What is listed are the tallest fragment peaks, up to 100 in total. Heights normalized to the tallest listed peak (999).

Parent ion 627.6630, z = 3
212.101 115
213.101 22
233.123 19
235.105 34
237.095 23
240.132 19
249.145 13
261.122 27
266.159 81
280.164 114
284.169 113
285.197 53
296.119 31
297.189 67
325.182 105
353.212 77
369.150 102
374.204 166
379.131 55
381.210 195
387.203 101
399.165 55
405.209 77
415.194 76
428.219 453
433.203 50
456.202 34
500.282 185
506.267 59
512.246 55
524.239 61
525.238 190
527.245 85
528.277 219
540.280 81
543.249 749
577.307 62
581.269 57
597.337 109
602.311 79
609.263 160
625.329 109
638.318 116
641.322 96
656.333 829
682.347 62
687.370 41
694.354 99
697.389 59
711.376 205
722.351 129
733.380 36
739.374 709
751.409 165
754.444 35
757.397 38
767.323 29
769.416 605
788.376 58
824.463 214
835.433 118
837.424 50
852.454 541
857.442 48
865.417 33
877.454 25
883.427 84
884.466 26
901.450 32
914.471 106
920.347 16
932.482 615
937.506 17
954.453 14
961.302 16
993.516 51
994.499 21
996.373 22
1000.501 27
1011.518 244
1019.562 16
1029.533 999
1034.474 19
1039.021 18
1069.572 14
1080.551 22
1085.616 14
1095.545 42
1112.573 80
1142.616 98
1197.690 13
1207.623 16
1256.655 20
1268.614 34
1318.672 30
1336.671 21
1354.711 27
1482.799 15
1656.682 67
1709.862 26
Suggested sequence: LGLD[Dehydrated]FPNLPYLIDGSHK
ID confidence: very likely, 85%
Not ruled out: -
Modified residues: dehydration on D4
Formula: C89H133N21O24
Calculated monoisotopic mass: 1879.9832 Da
Bonds covered: 11 of 16
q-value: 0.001
Measured neutral mass: 1879.967 Da
Stretches of unproven order: L1-D4, G14-S15, H16-K17
Assigned peaks: 284.17 y2, 428.22 y4, 543.25 y5, 656.33 y6, 769.42 y7, 932.48 y8, 1029.53 y9, 1142.62 y10, 1256.66 y11, 381.21 b4, 528.28 b5, 625.33 b6, 739.37 b7, 852.45 b8, 1112.57 b10, 266.16 y2-H2O, 525.24 y5-H2O, 638.32 y6-H2O, 751.41 y7-H2O, 914.47 y8-H2O, 1011.52 y9-H2O, 506.27 y9-H2O++, 1336.67 y12-NH3, 722.35 b7-NH3, 835.43 b8-NH3, 1095.55 b10-NH3, 500.28 a5, 597.34 a6, 711.38 a7, 824.46 a8, 212.10 PN internal, 261.12 PY internal, 374.20 LPY internal, 415.19 GLD[Dehydrated]F internal, 602.31 PYLID internal

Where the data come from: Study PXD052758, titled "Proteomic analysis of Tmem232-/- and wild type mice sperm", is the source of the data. Species: Mus musculus. Sample conditions: material: sperm from caudal epididymis; time: 8 weeks old; multiplexed genotypes: Tmem232 knockout and wild type. The protease here was trypsin. Run on timsTOF Pro. The software merged each recognised isotope cluster into one peak at charge 1.